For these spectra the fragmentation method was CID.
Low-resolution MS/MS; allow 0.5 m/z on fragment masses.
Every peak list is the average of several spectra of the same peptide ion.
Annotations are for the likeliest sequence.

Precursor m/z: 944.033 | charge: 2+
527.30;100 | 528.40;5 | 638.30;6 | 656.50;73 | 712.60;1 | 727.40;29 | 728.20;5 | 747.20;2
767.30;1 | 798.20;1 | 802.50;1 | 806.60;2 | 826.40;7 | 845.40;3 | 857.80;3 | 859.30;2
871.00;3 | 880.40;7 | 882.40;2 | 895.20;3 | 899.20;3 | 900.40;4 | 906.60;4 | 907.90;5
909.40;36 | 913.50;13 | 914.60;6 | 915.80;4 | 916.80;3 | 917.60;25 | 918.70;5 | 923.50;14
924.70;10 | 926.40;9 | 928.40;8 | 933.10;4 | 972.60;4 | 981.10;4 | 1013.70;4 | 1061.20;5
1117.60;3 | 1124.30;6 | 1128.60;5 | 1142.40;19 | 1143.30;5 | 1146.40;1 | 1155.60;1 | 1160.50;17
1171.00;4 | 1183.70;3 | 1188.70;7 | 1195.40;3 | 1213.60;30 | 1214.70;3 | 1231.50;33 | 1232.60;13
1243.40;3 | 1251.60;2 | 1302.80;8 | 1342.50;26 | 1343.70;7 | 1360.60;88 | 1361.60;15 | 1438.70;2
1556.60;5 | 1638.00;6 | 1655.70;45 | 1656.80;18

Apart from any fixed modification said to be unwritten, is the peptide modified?
None.

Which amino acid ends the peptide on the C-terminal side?
Arginine, symbol R.

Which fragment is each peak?
y5 = 527.30, b13 = 1360.60, y6 = 656.50, b16 = 1655.70, b12 = 1231.50, b12-18 = 1213.60, y7 = 727.40, b13-18 = 1342.50, b11-18 = 1142.40, b16 isotope = 1656.80, b11 = 1160.50, b13 isotope = 1361.60, y9 = 913.50, b12 isotope = 1232.60, y12 = 1302.80, y8 = 826.40, b13-18 isotope = 1343.70, b16-18 = 1638.00, y9 isotope = 914.60, y6-18 = 638.30, b11-18 isotope = 1143.30, y5 isotope = 528.40, b8 = 845.40, b12-18 isotope = 1214.70

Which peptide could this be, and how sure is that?
1. VTIVTAFLESVAEPVVGR: very high, 99%

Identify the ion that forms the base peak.
The ion y5 accounts for m/z 527.30: the last 5 residues (PVVGR), charge 1+.

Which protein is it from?
Uridine kinase (urk1, O74427), residues 427 to 444.

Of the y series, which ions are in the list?
y5, y6, y7, y8, y9 and y12.

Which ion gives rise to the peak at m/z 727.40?
Ion y7 is the peak at m/z 727.40: the last 7 residues (AEPVVGR), charge 1+.